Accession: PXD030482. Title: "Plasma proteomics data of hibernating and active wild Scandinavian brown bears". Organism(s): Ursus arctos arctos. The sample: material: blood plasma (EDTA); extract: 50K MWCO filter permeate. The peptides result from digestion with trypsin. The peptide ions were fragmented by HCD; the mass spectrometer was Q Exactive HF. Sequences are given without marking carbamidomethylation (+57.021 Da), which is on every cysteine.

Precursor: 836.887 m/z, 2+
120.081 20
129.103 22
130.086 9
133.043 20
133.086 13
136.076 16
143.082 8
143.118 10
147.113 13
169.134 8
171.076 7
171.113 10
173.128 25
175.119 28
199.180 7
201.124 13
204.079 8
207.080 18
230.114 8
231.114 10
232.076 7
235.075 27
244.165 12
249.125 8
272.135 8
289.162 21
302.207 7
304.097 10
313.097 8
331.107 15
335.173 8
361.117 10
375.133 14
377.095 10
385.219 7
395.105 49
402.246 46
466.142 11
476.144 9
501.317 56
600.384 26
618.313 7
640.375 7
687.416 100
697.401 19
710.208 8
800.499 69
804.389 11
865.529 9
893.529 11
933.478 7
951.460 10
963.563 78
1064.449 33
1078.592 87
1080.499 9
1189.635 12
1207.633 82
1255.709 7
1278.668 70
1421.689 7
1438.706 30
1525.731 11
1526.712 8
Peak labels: y6 at 687.42; y9 at 1078.59; y10 at 1207.63; y8 at 963.56; y11 at 1278.67; y7 at 800.50; y4 at 501.32; b3 at 395.11; y3 at 402.25; y12 at 1438.71; y1 at 175.12; b2 at 235.08; y5 at 600.38; internal LS-CO at 173.13; y2 at 289.16; Imm-C(cam) at 133.04; a2 at 207.08; Imm-Y at 136.08; b3-CH4SO at 331.11; internal LS at 201.12; y13 at 1525.73; b4 at 466.14; internal CAE at 361.12; b3-H2O at 377.10; internal CAED at 476.14; y2-NH3 at 272.14; internal CA-CO at 204.08; b6 at 710.21; internal CA at 232.08; y3-NH3 at 385.22; b2-CH4SO at 171.08
Possible identities:
#1 M[Oxidation]SCAEDYLSVVLNR (very high)
Backbone bonds with an ion: 13 of 13; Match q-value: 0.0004; Measured neutral mass: 1671.759 Da